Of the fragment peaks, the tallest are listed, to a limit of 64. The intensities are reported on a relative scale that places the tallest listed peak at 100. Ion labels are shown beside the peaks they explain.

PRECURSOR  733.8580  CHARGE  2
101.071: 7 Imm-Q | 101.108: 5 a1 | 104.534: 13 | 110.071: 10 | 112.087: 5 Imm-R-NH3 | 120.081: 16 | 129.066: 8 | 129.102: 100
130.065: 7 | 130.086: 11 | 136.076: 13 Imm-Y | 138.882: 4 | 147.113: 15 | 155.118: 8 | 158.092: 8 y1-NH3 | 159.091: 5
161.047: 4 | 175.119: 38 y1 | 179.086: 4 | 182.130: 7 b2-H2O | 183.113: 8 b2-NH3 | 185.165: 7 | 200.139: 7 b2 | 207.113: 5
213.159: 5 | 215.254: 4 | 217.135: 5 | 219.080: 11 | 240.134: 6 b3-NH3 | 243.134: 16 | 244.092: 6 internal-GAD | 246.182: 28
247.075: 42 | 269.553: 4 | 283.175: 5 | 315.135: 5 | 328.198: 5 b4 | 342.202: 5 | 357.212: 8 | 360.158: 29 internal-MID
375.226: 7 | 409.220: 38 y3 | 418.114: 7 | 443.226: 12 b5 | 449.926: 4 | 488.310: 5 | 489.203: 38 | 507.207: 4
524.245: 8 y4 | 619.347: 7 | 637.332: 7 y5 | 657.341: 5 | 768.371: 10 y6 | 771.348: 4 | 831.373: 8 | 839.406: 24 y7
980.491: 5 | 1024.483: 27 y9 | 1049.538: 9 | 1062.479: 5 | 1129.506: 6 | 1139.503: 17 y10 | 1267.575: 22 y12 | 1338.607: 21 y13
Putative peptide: KAGADGQAMIDAYR
ID confidence: 0.99
Not ruled out: n/a
Modifications: none
Theoretical neutral mass: 1465.6984 Da
Order not shown by the fragments: G3-A4, G6-Q7, A12-Y13

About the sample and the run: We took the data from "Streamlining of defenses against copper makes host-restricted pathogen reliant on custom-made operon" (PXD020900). Organism of origin: Bordetella bronchiseptica. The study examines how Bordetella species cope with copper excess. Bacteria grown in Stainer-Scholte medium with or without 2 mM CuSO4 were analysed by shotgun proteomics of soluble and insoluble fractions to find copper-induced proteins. Conditions of this sample: material: cells; medium: Stainer-Scholte medium. Peptides were generated by digestion with trypsin. Mass spectrometer used: Q Exactive.